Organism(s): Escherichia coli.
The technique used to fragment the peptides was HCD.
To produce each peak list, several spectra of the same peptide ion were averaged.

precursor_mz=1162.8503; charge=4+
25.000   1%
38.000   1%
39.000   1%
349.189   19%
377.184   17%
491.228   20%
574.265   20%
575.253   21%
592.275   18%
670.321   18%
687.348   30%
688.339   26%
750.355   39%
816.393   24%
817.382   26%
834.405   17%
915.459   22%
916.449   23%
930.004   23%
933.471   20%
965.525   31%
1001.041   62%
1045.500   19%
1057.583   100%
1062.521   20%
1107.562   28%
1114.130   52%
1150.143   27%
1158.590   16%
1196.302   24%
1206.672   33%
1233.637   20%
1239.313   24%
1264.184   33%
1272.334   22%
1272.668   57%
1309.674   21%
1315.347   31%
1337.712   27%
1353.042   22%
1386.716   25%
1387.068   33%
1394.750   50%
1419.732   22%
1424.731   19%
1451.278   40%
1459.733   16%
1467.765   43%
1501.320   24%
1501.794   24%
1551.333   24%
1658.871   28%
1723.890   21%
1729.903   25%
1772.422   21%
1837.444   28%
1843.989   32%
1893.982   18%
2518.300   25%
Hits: {"FTGANTLEVEGENGKTVINFDNAIIAAGSRPIQLPFIPHEDPR": 0.99}
Modifications: none
Backbone bonds with an ion: 21 of 42
Protein's organism: Escherichia coli
Order not fixed by the main ion series: F1-A4, G11-K15, T16-V17, N22-A23, G28-L34, P35-I37, P38-D41, P42-R43
Peak annotations: 750.355 -> y6; 1107.562 -> y9; 930.004 -> y16++; 965.525 -> y17++; 1001.041 -> y18++; 1057.583 -> y19++; 1114.130 -> y20++; 1206.672 -> y22++; 1264.184 -> y23++; 1337.712 -> y24++; 1394.750 -> y25++; 1451.278 -> y26++; 1551.333 -> y28++; 1196.302 -> y33+++; 1239.313 -> y34+++; 1272.334 -> y35+++; 1315.347 -> y36+++; 1353.042 -> y37+++; 1386.716 -> y38+++; 1424.731 -> y39+++; 377.184 -> b4; 491.228 -> b5; 592.275 -> b6; 834.405 -> b8; 933.471 -> b9; 1062.521 -> b10; 1459.733 -> b41+++; 574.265 -> b6-H2O; 575.253 -> b6-NH3; 687.348 -> b7-H2O; 688.339 -> b7-NH3; 816.393 -> b8-H2O; 817.382 -> b8-NH3; 915.459 -> b9-H2O; 916.449 -> b9-NH3; 1045.500 -> b10-NH3; 349.189 -> a4; 1158.590 -> prec-NH3++++; 1272.668 -> y35+++ isotope; 1387.068 -> y38+++ isotope